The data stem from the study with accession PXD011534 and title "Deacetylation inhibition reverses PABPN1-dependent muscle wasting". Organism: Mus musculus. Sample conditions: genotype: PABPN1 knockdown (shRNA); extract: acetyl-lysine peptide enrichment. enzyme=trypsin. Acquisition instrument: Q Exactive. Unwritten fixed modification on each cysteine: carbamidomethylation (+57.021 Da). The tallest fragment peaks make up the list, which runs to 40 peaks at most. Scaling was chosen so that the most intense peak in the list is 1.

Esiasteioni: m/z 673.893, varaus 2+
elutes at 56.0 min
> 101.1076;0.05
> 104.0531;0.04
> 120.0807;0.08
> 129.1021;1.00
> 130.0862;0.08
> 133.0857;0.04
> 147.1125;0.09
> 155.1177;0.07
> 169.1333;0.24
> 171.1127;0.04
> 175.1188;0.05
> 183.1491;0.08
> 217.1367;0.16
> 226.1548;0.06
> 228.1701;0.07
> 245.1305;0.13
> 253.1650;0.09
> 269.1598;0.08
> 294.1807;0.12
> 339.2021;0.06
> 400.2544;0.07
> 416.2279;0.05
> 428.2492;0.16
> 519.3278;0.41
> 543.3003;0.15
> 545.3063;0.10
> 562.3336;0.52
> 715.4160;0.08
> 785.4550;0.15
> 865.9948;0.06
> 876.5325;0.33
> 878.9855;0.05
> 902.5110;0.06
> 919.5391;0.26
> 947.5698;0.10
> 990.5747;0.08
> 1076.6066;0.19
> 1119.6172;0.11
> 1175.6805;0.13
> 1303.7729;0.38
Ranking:
  KVEAPFIPK[Carbamyl]FK, 90%
Mods: carbamylation on K9
Monoisotopic mass: 1345.7758 Da
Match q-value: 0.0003
Protein's organism: Mus musculus
Residues whose order the peaks leave open: K1-V2, P5-I7, P8-K9
Matched peaks: 101.11 = a1, 120.08 = imm F, 129.10 = y1-H2O, 130.09 = y1-NH3, 147.11 = y1, 228.17 = b2, 294.18 = y2, 339.20 = b3-H2O, 400.25 = a4, 416.23 = int. PK[Carbamyl]F, 428.25 = b4, 545.31 = y4-NH3, 562.33 = y4, 785.46 = b7, 902.51 = y7-NH3, 919.54 = y7, 990.57 = y8, 1119.62 = y9